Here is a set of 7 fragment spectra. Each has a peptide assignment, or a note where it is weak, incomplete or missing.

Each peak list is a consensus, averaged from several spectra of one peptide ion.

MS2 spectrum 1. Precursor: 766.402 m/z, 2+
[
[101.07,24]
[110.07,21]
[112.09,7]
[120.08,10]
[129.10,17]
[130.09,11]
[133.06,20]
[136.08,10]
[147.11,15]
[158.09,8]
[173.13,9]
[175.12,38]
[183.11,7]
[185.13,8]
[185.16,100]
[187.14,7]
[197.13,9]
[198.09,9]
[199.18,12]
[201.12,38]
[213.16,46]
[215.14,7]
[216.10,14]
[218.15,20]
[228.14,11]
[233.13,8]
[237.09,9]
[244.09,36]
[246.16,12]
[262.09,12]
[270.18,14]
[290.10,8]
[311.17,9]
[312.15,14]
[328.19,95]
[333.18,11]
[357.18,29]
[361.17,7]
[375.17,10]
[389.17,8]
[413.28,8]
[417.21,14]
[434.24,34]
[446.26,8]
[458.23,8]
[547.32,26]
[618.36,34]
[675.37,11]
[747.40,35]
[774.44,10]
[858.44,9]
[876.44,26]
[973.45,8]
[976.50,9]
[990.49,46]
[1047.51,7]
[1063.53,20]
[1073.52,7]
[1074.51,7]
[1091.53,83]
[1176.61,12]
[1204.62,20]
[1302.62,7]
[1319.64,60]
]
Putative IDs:
1. [Carboxymethyl]-VIGITNEEAISTAR, 99%
Modifications: carboxymethylation on the N-terminus
Marked peaks: 175.12 is y1+ +R, 246.16 is y2+ +A, 434.24 is y4+ +ST, 547.32 is y5+ +I, 618.36 is y6+ +A, 747.40 is y7+ +E, 876.44 is y8+ +E, 990.49 is y9+ +N, 1091.53 is y10+ +T, 1204.62 is y11+ +I, 328.19 is b3+ +[Carboxymethyl]-VIG, 158.09 is y1-NH3+, 417.21 is y4-NH3+, 858.44 is y8-H2O+, 973.45 is y9-NH3+, 1073.52 is y10-H2O+, 1074.51 is y10-NH3+, 130.09 is a1+, 173.13 is int IS-CO, 183.11 is int IS-H2O, 185.13 is int AI, 187.14 is int IT-CO, 197.13 is int IT-H2O, 198.09 is int TN-H2O, 201.12 is int IS, 215.14 is int IT, 216.10 is int TN, 244.09 is int NE, 458.23 is int ITNE, 112.09 is imm(R-NH3)

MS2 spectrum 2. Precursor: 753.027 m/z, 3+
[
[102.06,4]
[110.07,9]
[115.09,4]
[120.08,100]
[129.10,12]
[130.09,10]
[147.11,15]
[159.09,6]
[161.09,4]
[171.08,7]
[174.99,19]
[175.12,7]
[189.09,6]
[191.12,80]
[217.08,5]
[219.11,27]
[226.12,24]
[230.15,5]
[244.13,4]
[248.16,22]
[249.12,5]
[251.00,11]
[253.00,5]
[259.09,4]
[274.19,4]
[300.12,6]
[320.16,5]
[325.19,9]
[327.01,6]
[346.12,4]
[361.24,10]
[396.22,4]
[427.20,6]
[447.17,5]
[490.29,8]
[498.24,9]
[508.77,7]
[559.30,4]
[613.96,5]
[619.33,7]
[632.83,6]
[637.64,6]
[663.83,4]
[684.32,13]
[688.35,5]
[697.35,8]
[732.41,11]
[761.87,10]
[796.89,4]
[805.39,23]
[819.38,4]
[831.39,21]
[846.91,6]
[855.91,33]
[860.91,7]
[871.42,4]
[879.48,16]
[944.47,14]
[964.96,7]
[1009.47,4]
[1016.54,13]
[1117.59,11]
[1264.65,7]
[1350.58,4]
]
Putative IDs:
1. FPQVAATGD[Carboxy]GPDIIFWAHDR, 90%
Modifications: carboxylation on D9
Marked peaks: 175.12 is y1+ +R, 427.20 is y3+ +HD, 498.24 is y4+ +A, 684.32 is y5+ +W, 831.39 is y6+ +F, 944.47 is y7+ +I, 663.83 is y11++, 226.12 is int AAT-H2O, 244.13 is int AAT, 325.19 is int PQV, 396.22 is int PQVA, 110.07 is imm(H), 120.08 is imm(F), 159.09 is imm(W)

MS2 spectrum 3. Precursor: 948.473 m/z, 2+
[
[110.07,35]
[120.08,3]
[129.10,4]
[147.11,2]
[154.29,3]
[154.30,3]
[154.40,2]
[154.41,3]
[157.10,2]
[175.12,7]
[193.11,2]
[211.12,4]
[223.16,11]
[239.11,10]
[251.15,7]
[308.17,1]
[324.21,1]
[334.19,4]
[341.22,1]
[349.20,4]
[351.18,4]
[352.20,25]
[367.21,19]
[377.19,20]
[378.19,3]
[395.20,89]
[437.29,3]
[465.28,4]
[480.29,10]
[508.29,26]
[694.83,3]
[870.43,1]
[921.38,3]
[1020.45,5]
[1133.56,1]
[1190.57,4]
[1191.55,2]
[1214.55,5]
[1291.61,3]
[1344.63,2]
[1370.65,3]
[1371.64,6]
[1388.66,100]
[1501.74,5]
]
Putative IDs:
1. [Carbamyl]-ITHIPTGIVTQC[Carbamidomethyl]QNDR, 99%
Modifications: carbamylation on the N-terminus and carbamidomethylation on C12
Marked peaks: 175.12 is y1+ +R, 921.38 is y7+, 1020.45 is y8+ +V, 1291.61 is y11+ +TGI, 1388.66 is y12+ +P, 694.83 is y12++, 1501.74 is y13+ +I, 870.43 is y15++ +TH, 157.10 is b1+ +[Carbamyl]-I, 395.20 is b3+ +TH, 508.29 is b4+ +I, 1370.65 is y12-H2O+, 1371.64 is y12-NH3+, 377.19 is b3-H2O+, 129.10 is a1+, 367.21 is a3+, 480.29 is a4+, 211.12 is int TH-CO, 223.16 is int HI-CO, 239.11 is int TH, 251.15 is int HI, 334.19 is int THI-H2O, 352.20 is int THI, 110.07 is imm(H)

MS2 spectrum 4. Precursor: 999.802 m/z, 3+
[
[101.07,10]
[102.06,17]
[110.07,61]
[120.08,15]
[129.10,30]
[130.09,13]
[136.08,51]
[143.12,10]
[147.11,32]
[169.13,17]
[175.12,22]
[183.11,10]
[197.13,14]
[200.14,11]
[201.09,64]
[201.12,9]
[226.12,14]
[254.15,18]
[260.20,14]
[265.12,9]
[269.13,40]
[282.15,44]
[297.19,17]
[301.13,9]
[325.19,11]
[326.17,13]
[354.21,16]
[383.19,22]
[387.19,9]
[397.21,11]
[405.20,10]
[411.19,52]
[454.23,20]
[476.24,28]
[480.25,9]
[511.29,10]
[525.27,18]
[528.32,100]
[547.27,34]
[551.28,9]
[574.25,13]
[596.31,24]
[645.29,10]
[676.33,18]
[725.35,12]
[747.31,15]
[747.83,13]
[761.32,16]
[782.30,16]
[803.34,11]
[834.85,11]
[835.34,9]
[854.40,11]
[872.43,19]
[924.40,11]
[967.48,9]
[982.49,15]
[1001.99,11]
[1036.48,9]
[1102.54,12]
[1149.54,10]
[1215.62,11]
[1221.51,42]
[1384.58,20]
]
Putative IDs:
1. QVAEYADGIGPDYHMLIEETSQPGNIK, carrying a sodium ion in place of a proton (+21.982 Da) at an undetermined site, 60%
Marked peaks: 147.11 is y1+ +K, 260.20 is y2+ +I, 528.32 is y5+ +PGN, 1102.54 is y10+, 1215.62 is y11+ +I, 129.10 is y1-H2O+, 130.09 is y1-NH3+, 511.29 is y5-NH3+, 282.15 is b3-NH3+, 411.19 is b4-NH3+, 574.25 is b5-NH3+, 645.29 is b6-NH3+, 1221.51 is b12-NH3+, 1384.58 is b13-NH3+, 761.32 is b14-NH3++, 101.07 is a1+, 200.14 is a2+, 201.09 is int AE, 226.12 is int QP, 269.13 is int PGN, 301.13 is int YH, 325.19 is int GIGP, 102.06 is imm(E), 110.07 is imm(H), 136.08 is imm(Y)

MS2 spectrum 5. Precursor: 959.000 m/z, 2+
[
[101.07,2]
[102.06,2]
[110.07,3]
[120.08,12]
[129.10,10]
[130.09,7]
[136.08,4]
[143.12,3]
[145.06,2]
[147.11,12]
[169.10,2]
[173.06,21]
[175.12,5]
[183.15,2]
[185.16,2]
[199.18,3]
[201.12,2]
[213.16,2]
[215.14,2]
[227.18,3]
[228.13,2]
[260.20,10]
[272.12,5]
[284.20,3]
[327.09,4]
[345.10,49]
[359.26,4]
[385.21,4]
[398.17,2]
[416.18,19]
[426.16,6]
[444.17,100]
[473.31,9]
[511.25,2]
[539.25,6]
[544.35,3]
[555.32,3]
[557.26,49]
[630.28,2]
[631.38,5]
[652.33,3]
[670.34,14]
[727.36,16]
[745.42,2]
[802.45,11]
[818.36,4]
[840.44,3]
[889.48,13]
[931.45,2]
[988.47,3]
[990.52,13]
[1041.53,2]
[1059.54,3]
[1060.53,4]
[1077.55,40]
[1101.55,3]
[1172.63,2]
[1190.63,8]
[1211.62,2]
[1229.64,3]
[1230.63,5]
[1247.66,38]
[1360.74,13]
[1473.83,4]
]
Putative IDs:
1. [Carbamyl]-EGDVLLGISTSGNSANVIK, 99%
Modifications: carbamylation on the N-terminus
Marked peaks: 147.11 is y1+ +K, 260.20 is y2+ +I, 359.26 is y3+ +V, 473.31 is y4+ +N, 544.35 is y5+ +A, 631.38 is y6+ +S, 745.42 is y7+ +N, 802.45 is y8+ +G, 889.48 is y9+ +S, 990.52 is y10+ +T, 1077.55 is y11+ +S, 1190.63 is y12+ +I, 1247.66 is y13+ +G, 1360.74 is y14+ +L, 1473.83 is y15+ +L, 173.06 is b1+ +[Carbamyl]-E, 345.10 is b3+ +GD, 444.17 is b4+ +V, 557.26 is b5+ +L, 670.34 is b6+ +L, 727.36 is b7+ +G, 840.44 is b8+ +I, 129.10 is y1-H2O+, 130.09 is y1-NH3+, 1059.54 is y11-H2O+, 1060.53 is y11-NH3+, 1172.63 is y12-H2O+, 1229.64 is y13-H2O+, 1230.63 is y13-NH3+, 327.09 is b3-H2O+, 426.16 is b4-H2O+, 539.25 is b5-H2O+, 652.33 is b6-H2O+, 145.06 is a1+, 416.18 is a4+, 185.16 is int VL-CO, 199.18 is int LL-CO, 201.12 is int IS, 213.16 is int VL, 227.18 is int LL, 272.12 is int GDV, 284.20 is int LLG, 385.21 is int GDVL, 102.06 is imm(E)

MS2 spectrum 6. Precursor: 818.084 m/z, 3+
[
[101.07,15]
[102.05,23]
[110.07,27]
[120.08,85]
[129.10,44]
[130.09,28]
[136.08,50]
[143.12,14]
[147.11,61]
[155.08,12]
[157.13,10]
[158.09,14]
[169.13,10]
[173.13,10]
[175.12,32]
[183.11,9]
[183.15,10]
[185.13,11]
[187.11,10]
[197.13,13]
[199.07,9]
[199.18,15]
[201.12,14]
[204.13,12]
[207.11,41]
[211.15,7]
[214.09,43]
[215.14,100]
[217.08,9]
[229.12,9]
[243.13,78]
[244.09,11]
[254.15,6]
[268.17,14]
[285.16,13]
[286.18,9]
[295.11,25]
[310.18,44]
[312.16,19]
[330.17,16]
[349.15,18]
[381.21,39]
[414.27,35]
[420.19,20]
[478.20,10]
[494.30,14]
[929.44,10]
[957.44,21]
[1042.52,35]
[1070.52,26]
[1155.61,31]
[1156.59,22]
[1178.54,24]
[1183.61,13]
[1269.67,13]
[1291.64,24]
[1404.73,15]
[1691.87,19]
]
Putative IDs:
1. LESFNAVSSLILGQSENFIAYK, carrying a sodium ion in place of a proton (+21.982 Da) at an undetermined site, 90%
Marked peaks: 147.11 is y1+ +K, 310.18 is y2+ +Y, 381.21 is y3+ +A, 494.30 is y4+ +I, 1178.54 is y10+, 1291.64 is y11+ +L, 1404.73 is y12+ +I, 1691.87 is y15+ +SSL, 243.13 is b2+ +LE, 330.17 is b3+ +S, 129.10 is y1-H2O+, 130.09 is y1-NH3+, 312.16 is b3-H2O+, 215.14 is a2+, 157.13 is int IA-CO, 173.13 is int SL-CO, 183.11 is int SL-H2O, 185.13 is int IA, 187.11 is int VS, 199.07 is int ES-H2O, 201.12 is int SL, 217.08 is int ES, 285.16 is int NAV, 349.15 is int SFN, 420.19 is int SFNA, 478.20 is int ESFN, 101.07 is imm(Q), 102.05 is imm(E), 120.08 is imm(F), 136.08 is imm(Y)

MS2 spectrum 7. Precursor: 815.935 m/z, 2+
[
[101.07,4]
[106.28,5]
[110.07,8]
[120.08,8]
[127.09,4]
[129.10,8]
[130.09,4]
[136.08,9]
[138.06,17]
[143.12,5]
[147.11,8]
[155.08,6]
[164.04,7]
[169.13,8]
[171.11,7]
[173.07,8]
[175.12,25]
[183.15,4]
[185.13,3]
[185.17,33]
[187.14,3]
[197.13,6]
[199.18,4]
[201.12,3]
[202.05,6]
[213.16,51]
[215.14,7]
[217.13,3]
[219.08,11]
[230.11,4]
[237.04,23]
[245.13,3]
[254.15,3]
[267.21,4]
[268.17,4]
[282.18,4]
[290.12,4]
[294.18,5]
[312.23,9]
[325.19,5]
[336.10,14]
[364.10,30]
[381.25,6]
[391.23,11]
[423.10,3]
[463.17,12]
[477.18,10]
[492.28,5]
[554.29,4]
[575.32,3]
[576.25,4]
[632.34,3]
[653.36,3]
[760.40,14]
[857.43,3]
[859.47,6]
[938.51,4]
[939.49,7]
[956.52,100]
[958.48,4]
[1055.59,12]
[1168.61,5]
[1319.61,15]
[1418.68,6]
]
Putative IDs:
1. [Benzoyl]-VLVC[Carbamidomethyl]VPVGATQVER, 90%
Modifications: benzoylation on the N-terminus and carbamidomethylation on C4
Marked peaks: 175.12 is y1+ +R, 632.34 is y5+, 760.40 is y7+ +GA, 859.47 is y8+ +V, 956.52 is y9+ +P, 1055.59 is y10+ +V, 938.51 is y9-H2O+, 939.49 is y9-NH3+, 230.11 is int GAT, 254.15 is int PVG, 325.19 is int PVGA, 554.29 is int PVGATQ, 101.07 is imm(Q)

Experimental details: The sample material stems from Escherichia coli. Fragmentation mode: HCD.